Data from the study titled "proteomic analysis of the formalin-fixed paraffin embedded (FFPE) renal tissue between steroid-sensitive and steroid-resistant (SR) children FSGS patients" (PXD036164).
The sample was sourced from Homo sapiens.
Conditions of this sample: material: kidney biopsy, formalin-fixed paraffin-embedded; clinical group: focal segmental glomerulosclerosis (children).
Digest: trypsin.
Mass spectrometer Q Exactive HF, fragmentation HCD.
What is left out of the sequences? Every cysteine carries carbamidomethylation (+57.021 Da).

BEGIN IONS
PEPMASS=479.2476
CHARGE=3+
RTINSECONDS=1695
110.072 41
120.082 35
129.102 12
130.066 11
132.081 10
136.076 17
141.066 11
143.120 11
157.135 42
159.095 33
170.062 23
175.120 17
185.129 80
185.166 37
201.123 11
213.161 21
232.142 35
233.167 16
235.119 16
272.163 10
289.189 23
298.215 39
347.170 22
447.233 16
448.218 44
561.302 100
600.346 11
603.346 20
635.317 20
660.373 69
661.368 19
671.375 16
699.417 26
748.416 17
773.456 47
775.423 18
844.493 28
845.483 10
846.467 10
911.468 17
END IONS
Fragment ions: none made
Assignment: none found
Measured neutral mass: 1434.721 Da